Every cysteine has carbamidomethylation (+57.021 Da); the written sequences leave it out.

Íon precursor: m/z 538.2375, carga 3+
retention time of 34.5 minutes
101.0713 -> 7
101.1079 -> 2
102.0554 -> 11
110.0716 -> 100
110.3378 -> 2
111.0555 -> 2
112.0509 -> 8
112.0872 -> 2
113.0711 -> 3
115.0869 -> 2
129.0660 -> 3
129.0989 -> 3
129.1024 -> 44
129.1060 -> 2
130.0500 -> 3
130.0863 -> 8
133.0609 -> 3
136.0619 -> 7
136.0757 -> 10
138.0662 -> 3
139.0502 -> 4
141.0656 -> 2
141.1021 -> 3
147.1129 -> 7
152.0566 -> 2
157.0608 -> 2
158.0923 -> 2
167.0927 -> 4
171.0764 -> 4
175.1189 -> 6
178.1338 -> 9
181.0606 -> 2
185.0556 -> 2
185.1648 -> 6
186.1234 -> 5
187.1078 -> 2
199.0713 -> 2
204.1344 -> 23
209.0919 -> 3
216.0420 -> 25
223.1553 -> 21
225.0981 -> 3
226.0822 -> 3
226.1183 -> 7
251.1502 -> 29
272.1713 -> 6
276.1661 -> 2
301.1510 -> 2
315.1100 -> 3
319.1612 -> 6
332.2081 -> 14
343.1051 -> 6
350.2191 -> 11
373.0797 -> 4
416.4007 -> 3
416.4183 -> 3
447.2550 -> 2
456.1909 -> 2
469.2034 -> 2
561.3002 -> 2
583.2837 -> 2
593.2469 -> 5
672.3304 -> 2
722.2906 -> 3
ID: HLVY(ph)ESDQNKDGK [0.99]
Modified residues: phosphorylation on Y4 | Monoisotopic mass: 1611.6930 Da | Intensity explained: 74% | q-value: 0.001 | Source protein: Calumenin (Calu, O35887) | Position in protein: 272-284 | Neutral mass: 1611.691 Da
Ion assignments:
101.0713 -> 7 [Q immonium]
101.1079 -> 2 [K immonium]
102.0554 -> 11 [E immonium]
110.0716 -> 100 [H immonium]
110.3378 -> 2 [?]
111.0555 -> 2 [?]
112.0509 -> 8 [?]
112.0872 -> 2 [?]
113.0711 -> 3 [?]
115.0869 -> 2 [?]
129.0660 -> 3 [?]
129.0989 -> 3 [?]
129.1024 -> 44 [y1-H2O]
129.1060 -> 2 [?]
130.0500 -> 3 [?]
130.0863 -> 8 [y1-NH3]
133.0609 -> 3 [?]
136.0619 -> 7 [?]
136.0757 -> 10 [Y immonium]
138.0662 -> 3 [?]
139.0502 -> 4 [?]
141.0656 -> 2 [?]
141.1021 -> 3 [?]
147.1129 -> 7 [y1]
152.0566 -> 2 [?]
157.0608 -> 2 [?]
158.0923 -> 2 [?]
167.0927 -> 4 [?]
171.0764 -> 4 [?]
175.1189 -> 6 [?]
178.1338 -> 9 [?]
181.0606 -> 2 [?]
185.0556 -> 2 [?]
185.1648 -> 6 [?]
186.1234 -> 5 [y2-H2O]
187.1078 -> 2 [y2-NH3]
199.0713 -> 2 [?]
204.1344 -> 23 [y2]
209.0919 -> 3 [?]
216.0420 -> 25 [Y(ph) immonium]
223.1553 -> 21 [a2]
225.0981 -> 3 [?]
226.0822 -> 3 [?]
226.1183 -> 7 [?]
251.1502 -> 29 [b2]
272.1713 -> 6 [?]
276.1661 -> 2 [?]
301.1510 -> 2 [y3-H2O]
315.1100 -> 3 [VY(ph)-CO internal]
319.1612 -> 6 [y3]
332.2081 -> 14 [b3-H2O]
343.1051 -> 6 [VY(ph) internal]
350.2191 -> 11 [b3]
373.0797 -> 4 [Y(ph)E internal]
416.4007 -> 3 [?]
416.4183 -> 3 [?]
447.2550 -> 2 [y4]
456.1909 -> 2 [LVY(ph) internal]
469.2034 -> 2 [?]
561.3002 -> 2 [y5]
583.2837 -> 2 [?]
593.2469 -> 5 [b4]
672.3304 -> 2 [y6-NH3]
722.2906 -> 3 [b5]

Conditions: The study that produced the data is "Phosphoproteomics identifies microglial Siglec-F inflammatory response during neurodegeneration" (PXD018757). The sample was taken from Mus musculus. Sample details: method: TMT labelled, phosphopeptide enrichment, LC-MS/MS; extract: phosphotyrosine enrichment. Proteolysis was carried out with trypsin. Which fragmentation method? HCD.